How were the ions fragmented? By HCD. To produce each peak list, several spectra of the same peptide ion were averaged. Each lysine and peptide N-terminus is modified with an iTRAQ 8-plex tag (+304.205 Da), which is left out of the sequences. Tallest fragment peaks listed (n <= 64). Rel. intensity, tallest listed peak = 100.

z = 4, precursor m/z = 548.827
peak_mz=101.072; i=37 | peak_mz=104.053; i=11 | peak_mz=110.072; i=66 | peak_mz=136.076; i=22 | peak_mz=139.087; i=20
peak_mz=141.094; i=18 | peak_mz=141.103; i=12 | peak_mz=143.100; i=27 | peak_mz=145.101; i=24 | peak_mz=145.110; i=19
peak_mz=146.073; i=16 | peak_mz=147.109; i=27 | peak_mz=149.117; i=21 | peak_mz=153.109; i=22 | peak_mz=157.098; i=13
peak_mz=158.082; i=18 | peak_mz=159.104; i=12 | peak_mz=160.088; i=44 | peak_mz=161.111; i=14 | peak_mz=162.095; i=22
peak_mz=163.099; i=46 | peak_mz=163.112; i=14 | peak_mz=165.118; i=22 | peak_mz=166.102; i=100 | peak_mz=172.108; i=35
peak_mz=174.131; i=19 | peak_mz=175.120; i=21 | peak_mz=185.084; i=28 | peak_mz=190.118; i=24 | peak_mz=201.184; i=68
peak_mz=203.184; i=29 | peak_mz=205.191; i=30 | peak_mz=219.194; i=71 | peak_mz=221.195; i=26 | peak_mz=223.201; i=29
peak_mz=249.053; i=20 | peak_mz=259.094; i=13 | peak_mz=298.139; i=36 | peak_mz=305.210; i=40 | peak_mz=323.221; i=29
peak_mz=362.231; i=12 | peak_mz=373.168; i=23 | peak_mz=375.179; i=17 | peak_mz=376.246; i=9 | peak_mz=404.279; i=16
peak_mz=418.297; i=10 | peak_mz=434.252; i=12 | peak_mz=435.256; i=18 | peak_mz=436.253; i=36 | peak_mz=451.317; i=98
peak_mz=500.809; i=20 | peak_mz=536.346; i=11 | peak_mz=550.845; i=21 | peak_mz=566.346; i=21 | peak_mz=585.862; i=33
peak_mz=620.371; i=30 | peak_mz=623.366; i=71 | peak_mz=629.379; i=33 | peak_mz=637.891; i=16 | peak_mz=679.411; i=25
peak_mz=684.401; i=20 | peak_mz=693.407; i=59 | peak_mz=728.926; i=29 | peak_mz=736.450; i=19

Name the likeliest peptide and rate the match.
VETRPIVASQAIGDK
Chance of being right: 0.99

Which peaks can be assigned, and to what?
451.317 is y1 | 566.346 is y2 | 623.366 is y3 | 736.450 is y4 | 404.279 is b1 | 500.809 is b6^2+ | 585.862 is b8^2+ | 629.379 is b9^2+ | 693.407 is b10^2+ | 728.926 is b11^2+ | 620.371 is b9-18^2+ | 684.401 is b10-18^2+ | 101.072 is imm(Q) | 305.210 is tag ion

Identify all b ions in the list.
b1, b6, b8, b9, b10 and b11.

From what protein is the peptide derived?
Multidrug efflux pump subunit AcrA (acrA, P0AE06), residues 332 to 346.